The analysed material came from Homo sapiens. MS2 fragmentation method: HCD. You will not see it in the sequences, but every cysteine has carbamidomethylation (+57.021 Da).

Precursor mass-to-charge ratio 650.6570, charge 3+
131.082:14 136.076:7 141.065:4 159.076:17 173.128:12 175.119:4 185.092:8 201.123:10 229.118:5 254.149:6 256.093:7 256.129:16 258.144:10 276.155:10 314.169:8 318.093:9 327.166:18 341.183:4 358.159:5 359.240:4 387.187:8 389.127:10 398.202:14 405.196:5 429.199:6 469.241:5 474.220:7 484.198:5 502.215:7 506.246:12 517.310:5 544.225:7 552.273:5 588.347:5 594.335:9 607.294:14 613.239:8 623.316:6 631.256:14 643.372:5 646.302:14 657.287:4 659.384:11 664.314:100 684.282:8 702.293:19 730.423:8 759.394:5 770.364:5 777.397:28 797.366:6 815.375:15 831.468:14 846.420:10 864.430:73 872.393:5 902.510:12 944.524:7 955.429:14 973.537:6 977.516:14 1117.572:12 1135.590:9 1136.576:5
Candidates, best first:
  ASDDLEALGTLSLGTTEEK: 0.99
Modified residues: none
Molecular formula: C81H136N20O35
Calculated monoisotopic mass: 1948.9477 Da
Precursor error: +0.8 ppm
Source protein: NCK-interacting protein with SH3 domain (NCKIPSD, Q9NZQ3)
Position in protein: 283-301
Organism: Homo sapiens
Peak assignments: 131.082 = a2, 141.065 = b2-H2O, 159.076 = b2, 173.128 = internal LS-CO, 201.123 = internal LS, 229.118 = internal DL, 256.093 = b3-H2O, 258.144 = y2-H2O, 276.155 = y2, 314.169 = internal LEA, 318.093 = internal SDD, 358.159 = internal DLE, 387.187 = y3-H2O, 389.127 = b4, 405.196 = y3, 429.199 = internal DLEA, 474.220 = a5, 484.198 = b5-H2O, 502.215 = b5, 506.246 = y4, 607.294 = y5, 613.239 = b6-H2O, 631.256 = b6, 646.302 = y6-H2O, 664.314 = y6, 684.282 = b7-H2O, 702.293 = b7, 759.394 = y7-H2O, 777.397 = y7, 797.366 = b8-H2O, 815.375 = b8, 846.420 = y8-H2O, 864.430 = y8, 872.393 = b9, 955.429 = b10-H2O, 977.516 = y9, 1117.572 = y11-H2O, 1135.590 = y11